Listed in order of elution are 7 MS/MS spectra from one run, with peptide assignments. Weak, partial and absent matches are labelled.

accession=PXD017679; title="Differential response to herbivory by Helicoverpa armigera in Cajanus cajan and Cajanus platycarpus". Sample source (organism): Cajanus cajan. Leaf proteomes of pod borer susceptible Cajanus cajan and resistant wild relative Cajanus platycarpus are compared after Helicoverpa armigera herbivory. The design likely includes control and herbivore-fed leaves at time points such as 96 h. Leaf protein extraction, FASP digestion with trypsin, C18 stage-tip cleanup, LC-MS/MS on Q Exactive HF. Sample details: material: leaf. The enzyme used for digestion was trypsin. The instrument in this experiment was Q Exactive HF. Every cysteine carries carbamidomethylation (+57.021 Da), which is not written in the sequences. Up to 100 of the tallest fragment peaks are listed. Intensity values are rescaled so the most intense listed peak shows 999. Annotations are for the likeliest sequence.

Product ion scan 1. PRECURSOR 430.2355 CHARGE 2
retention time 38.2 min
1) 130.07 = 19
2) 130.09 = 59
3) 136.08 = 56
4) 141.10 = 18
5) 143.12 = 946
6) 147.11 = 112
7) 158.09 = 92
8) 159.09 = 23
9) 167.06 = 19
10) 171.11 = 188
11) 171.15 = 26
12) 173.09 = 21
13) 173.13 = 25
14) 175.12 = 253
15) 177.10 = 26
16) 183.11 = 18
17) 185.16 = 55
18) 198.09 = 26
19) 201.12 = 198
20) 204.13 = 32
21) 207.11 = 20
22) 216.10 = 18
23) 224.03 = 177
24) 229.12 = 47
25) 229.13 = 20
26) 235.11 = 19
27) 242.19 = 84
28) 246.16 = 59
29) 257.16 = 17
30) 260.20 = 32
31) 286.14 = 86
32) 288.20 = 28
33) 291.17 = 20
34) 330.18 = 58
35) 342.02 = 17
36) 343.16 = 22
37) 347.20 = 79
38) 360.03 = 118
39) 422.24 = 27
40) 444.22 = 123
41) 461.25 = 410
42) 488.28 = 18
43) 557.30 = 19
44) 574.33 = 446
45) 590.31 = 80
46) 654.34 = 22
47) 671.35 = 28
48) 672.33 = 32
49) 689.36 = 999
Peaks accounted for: y6+ (689.36) | a2+ (143.12) | y5+ (574.33) | y4+ (461.25) | y1+ (175.12) | internal-ID-CO (201.12) | b2+ (171.11) | y4-NH3+ (444.22) | y1-NH3+ (158.09) | b3+ (286.14) | y3+ (347.20) | y2+ (246.16) | y3-NH3+ (330.18) | internal-ID (229.12) | y6-NH3+ (672.33) | y6-H2O+ (671.35) | internal-NT-H2O (198.09) | internal-DIN (343.16) | internal-TA (173.09) | y2-NH3+ (229.13) | y5-NH3+ (557.30) | internal-NT (216.10)
Best match: GIDINTAR
Confidence: 99%
Runners-up: none
Calculated monoisotopic mass: 858.4559 Da

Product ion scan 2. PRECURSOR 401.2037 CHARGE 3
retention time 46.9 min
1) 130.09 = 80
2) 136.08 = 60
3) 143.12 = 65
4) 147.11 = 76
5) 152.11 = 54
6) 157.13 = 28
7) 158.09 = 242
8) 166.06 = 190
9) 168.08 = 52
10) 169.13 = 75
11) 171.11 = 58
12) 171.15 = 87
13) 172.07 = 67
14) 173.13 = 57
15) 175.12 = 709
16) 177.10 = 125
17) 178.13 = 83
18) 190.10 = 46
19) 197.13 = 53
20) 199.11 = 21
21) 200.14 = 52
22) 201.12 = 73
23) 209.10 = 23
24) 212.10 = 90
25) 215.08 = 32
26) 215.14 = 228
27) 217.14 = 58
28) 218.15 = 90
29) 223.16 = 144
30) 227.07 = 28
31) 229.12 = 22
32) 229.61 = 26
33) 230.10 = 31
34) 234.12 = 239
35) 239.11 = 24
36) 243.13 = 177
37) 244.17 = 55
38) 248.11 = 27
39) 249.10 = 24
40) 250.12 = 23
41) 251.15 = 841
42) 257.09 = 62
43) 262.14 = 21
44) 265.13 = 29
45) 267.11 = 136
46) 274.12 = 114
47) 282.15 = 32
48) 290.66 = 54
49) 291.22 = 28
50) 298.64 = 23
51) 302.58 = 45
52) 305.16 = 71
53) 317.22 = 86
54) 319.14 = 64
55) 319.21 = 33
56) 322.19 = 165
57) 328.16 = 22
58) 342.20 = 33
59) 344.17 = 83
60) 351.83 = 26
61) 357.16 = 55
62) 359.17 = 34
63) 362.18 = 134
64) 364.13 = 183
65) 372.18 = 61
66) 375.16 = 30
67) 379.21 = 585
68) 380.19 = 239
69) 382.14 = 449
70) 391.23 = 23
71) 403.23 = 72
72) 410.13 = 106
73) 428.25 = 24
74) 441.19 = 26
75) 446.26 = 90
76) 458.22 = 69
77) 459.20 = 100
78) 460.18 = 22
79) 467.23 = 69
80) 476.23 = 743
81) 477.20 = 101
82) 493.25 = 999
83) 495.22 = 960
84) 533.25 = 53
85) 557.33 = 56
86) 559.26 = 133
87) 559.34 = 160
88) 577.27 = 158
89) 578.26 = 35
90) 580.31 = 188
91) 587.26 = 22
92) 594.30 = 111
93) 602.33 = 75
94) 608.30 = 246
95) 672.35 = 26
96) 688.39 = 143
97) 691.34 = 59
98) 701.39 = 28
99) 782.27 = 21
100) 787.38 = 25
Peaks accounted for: y4+ (493.25) | b4+ (495.22) | b2+ (251.15) | y8++ (476.23) | y1+ (175.12) | y3+ (379.21) | internal-HED (382.14) | b5+ (608.30) | y1-NH3+ (158.09) | b3+ (380.19) | internal-LT (215.14) | a5+ (580.31) | internal-HED-H2O (364.13) | y2+ (322.19) | y5-NH3+ (577.27) | a2+ (223.16) | internal-HE (267.11) | b3-H2O+ (362.18) | y5+ (594.30) | internal-DL-CO (201.12) | y2-NH3+ (305.16) | y8-H2O++ (467.23) | internal-NG (172.07) | internal-NGF (319.14) | b6-H2O+ (691.34) | internal-LT-H2O (197.13) | b4++ (248.11) | internal-HE-H2O (249.10) | internal-HE-CO (239.11) | internal-DL (229.12)
Best match: LHEDLTNGFR
Confidence: 99%
Runners-up: none
Calculated monoisotopic mass: 1200.5887 Da

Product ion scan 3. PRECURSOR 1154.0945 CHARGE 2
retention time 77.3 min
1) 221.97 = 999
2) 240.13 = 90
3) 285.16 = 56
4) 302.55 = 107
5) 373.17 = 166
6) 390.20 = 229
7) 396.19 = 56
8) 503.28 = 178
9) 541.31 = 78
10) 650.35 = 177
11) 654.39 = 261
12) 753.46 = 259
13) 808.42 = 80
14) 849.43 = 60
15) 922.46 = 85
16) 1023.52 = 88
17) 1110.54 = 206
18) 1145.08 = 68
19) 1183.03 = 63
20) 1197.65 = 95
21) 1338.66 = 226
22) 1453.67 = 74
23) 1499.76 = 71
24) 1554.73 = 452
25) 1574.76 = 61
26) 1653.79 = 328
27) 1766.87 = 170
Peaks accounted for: y14+ (1554.73) | y15+ (1653.79) | b6+ (654.39) | b7+ (753.46) | y3+ (390.20) | y12+ (1338.66) | y10+ (1110.54) | y4+ (503.28) | y5+ (650.35) | y16+ (1766.87) | y3-NH3+ (373.17) | b11+ (1197.65) | b2-NH3+ (240.13) | y9+ (1023.52) | y8+ (922.46) | y7+ (808.42) | b5+ (541.31) | y13+ (1453.67) | b14+ (1499.76) | precursor-H2O++ (1145.08) | internal-GNL (285.16)
Best match: KQGNLLVTDLDSTNGTFINEK
Confidence: 99%
Runners-up: none
Calculated monoisotopic mass: 2306.1754 Da

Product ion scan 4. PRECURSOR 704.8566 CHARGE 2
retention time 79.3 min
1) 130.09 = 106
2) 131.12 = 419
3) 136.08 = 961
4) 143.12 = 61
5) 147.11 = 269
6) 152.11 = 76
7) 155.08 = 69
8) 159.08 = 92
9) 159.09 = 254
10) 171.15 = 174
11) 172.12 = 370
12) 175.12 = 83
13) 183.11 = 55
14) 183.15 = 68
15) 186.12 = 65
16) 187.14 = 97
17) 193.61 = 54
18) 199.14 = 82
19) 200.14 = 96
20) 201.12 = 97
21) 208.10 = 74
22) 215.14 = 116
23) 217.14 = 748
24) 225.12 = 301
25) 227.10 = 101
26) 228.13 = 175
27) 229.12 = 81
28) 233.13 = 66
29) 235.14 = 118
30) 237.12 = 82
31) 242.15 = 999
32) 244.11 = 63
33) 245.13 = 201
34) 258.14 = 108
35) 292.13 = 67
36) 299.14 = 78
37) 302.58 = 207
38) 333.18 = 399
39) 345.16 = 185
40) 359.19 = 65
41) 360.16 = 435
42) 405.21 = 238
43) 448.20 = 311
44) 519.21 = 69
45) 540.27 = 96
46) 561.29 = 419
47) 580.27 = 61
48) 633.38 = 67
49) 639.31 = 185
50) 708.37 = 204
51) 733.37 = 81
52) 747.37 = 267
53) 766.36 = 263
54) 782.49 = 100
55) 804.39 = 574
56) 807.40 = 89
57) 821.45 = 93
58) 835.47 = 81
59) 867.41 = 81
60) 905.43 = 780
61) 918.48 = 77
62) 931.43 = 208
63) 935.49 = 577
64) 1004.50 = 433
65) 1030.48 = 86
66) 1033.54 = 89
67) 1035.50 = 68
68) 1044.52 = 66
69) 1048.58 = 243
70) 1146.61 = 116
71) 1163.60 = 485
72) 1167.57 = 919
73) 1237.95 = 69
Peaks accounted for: b2+ (242.15) | immonium Y (136.08) | y10+ (1167.57) | y8+ (905.43) | y7+ (804.39) | y9+ (1004.50) | y5+ (561.29) | y3+ (333.18) | y4+ (448.20) | b2-NH3+ (225.12) | y1+ (147.11) | y6+ (747.37) | immonium W (159.09) | b3+ (405.21) | y11-H2O++ (639.31) | internal-TGW (345.16) | y2-H2O+ (258.14) | y1-NH3+ (130.09) | internal-VT (201.12) | internal-TG (159.08) | internal-LD (229.12) | internal-QY (292.13) | internal-GW (244.11) | internal-VT-H2O (183.11)
Best match: IQYVTGWLDGEK
Confidence: 99%
Runners-up: none
Calculated monoisotopic mass: 1407.7034 Da

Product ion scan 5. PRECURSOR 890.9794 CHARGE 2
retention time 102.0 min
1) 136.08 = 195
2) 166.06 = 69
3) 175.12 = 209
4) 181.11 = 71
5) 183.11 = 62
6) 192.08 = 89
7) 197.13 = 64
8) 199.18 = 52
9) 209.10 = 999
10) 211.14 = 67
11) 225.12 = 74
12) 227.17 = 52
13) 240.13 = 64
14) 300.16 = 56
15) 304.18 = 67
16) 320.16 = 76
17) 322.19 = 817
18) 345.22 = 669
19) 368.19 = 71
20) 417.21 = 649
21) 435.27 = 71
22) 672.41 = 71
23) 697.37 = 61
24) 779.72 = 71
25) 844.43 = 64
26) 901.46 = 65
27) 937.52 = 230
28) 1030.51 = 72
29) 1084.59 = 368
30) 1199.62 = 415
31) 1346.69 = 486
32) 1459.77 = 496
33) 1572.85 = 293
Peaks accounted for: b2+ (209.10) | b3+ (322.19) | y3+ (345.22) | y12+ (1459.77) | y11+ (1346.69) | y10+ (1199.62) | y9+ (1084.59) | y13+ (1572.85) | y8+ (937.52) | y1+ (175.12) | y6+ (672.41) | a2+ (181.11) | b4+ (435.27) | b3-H2O+ (304.18) | b7+ (844.43) | b6+ (697.37) | internal-LL-CO (199.18) | internal-LL (227.17)
Best match: AHLLFDFHQLVDGLR
Confidence: 99%
Runners-up: none
Calculated monoisotopic mass: 1779.9420 Da

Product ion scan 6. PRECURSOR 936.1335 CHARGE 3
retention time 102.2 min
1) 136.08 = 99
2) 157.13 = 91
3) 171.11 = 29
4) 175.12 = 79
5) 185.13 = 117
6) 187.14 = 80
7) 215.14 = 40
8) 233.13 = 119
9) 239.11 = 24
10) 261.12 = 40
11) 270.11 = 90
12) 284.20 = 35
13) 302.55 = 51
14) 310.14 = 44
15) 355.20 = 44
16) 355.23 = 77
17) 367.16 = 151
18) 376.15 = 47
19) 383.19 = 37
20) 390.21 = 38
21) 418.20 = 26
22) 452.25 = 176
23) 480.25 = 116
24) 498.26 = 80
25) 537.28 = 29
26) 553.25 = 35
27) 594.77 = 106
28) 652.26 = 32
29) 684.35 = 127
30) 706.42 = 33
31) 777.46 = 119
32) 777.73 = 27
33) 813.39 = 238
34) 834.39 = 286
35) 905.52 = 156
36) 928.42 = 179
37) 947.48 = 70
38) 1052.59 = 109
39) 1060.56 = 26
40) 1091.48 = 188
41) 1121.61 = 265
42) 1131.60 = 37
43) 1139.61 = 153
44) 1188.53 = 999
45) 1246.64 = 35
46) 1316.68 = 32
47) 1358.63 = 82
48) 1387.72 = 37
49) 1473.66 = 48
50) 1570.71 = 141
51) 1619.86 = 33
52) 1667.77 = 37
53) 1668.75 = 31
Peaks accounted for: y9+ (1188.53) | y14++ (834.39) | b11-H2O+ (1121.61) | y6+ (813.39) | y8+ (1091.48) | y7+ (928.42) | b9+ (905.52) | b11+ (1139.61) | internal-PPDG (367.16) | y13+ (1570.71) | y5+ (684.35) | b8+ (777.46) | internal-PY-CO (233.13) | b2+ (185.13) | internal-PPDGL (480.25) | b10+ (1052.59) | y9++ (594.77) | immonium Y (136.08) | a2+ (157.13) | internal-PDG (270.11) | y11+ (1358.63) | internal-LT-CO (187.14) | y1+ (175.12) | b4+ (355.23) | y12+ (1473.66) | internal-PYD (376.15) | internal-PPD (310.14) | internal-LT (215.14) | internal-PY (261.12) | y3+ (390.21) | y14+ (1667.77) | internal-PDGL (383.19) | b3+ (284.20) | b7+ (706.42) | internal-PYDEF (652.26) | y4+ (537.28) | internal-VA (171.11) | internal-TH (239.11)
Best match: AIVALTHAQFSPPDGLPYDEFFSQR
Confidence: 99%
Runners-up: none
Calculated monoisotopic mass: 2805.3762 Da

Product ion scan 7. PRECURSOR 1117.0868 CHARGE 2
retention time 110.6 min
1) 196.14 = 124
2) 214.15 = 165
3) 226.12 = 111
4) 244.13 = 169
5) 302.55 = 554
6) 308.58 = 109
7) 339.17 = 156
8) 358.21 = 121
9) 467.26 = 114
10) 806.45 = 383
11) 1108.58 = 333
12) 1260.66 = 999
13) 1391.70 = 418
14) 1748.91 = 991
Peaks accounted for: y11+ (1260.66) | y15+ (1748.91) | y12+ (1391.70) | y7+ (806.45) | precursor-NH3++ (1108.58) | internal-DK (244.13) | a2+ (214.15) | b3-H2O+ (339.17) | internal-PFL (358.21) | b4-H2O+ (467.26)
Best match: QLDKPFLMPIEDVFSIQGR
Confidence: 60%
Runners-up: something unlisted 40%